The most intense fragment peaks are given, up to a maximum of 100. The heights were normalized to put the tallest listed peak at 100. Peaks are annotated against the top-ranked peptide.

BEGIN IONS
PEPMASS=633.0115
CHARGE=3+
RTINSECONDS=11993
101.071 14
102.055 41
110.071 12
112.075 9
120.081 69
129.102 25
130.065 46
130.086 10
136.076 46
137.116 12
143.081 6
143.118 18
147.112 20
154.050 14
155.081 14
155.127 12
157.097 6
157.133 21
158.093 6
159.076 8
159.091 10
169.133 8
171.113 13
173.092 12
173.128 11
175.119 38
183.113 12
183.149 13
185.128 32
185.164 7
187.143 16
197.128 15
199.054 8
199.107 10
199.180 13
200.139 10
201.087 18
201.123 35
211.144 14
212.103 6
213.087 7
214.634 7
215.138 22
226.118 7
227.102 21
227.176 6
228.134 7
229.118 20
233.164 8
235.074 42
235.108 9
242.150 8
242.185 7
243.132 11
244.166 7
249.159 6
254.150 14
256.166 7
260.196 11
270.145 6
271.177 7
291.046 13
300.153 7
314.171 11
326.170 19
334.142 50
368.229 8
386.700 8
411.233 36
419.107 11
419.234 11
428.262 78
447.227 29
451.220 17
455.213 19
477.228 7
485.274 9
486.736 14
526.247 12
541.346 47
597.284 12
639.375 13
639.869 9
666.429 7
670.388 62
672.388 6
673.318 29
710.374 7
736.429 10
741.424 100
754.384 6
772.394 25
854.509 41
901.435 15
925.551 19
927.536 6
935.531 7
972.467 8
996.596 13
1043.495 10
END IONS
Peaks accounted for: 102.055 imm E; 158.093 y1-NH3; 175.119 y1; 214.634 y4(2+); 235.074 b2; 254.150 int PGV; 256.166 int AAL; 270.145 b3-CH4SO; 271.177 y5(2+); 300.153 int VEA; 314.171 int LAE; 326.170 int PEV; 334.142 b3; 411.233 y4-NH3; 419.234 a4; 428.262 y4; 447.227 b4; 455.213 int PEVE; 526.247 int PEVEA; 541.346 y5; 597.284 int PEVEAA; 670.388 y6; 673.318 b6; 741.424 y7; 754.384 b7-H2O; 772.394 b7; 854.509 y8; 901.435 b8; 925.551 y9; 972.467 b9; 996.596 y10; 1043.495 b10
Best match: SM[Oxidation]VLPEVEAALAEIPGVR
How sure: high
Not ruled out: nothing close
Formula: C83H141N21O27S | Precursor error: +5.3 ppm | Explained intensity: 47% | Bond coverage: 13 of 17 | Source protein: Isochorismatase domain-containing protein 1 (ISOC1, Q96CN7) | Protein's organism: Homo sapiens | Measured neutral mass: 1896.013 Da

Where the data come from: The specimen is from Homo sapiens. Experimental condition: material: breast tumour tissue (FFPE) spiked with super-SILAC mix. Method used for fragmentation: HCD.